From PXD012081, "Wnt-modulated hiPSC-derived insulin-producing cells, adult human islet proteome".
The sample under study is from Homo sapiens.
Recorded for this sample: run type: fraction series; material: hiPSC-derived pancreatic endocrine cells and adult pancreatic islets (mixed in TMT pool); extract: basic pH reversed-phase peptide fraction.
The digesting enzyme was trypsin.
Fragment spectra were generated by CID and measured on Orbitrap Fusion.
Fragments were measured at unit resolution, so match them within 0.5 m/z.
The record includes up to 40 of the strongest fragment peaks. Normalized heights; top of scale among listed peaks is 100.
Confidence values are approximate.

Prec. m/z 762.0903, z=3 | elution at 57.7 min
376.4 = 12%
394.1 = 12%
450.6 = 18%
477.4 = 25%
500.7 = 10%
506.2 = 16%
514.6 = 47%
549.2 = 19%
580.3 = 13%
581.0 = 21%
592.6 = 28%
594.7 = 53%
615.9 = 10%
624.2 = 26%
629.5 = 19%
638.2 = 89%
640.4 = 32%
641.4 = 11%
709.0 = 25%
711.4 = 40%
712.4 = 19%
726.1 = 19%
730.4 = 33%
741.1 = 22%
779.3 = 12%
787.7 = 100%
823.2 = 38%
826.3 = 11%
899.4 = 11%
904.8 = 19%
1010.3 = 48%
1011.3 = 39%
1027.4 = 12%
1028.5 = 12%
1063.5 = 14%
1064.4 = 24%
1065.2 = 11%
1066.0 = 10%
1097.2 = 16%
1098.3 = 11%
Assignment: [TMT6plex]-K[TMT6plex]AGALQC[Carbamidomethyl]SPSDAYTK[TMT6plex]
How sure: 99%
Not ruled out: none in contention
Mods: a TMT 6/10/11-plex tag on the N-terminus, a TMT 6/10/11-plex tag on K1, carbamidomethylation on C7 and a TMT 6/10/11-plex tag on K15 | Molecular formula: C91[13C]12H169N22[15N]3O30S | Bonds covered: 10 of 14 | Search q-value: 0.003 | Organism: Homo sapiens
Labelled peaks: 376.4 (y1) | 477.4 (y2) | 640.4 (y3) | 711.4 (y4) | 826.3 (y5) | 1010.3 (y7) | 506.2 (y7++) | 549.2 (y8++) | 394.1 (b4++) | 899.4 (b5) | 450.6 (b5++) | 514.6 (b6++) | 594.7 (b7++) | 638.2 (b8++) | 730.4 (b10++) | 787.7 (b11++) | 823.2 (b12++) | 904.8 (b13++) | 712.4 (y4 13C) | 1011.3 (y7 13C)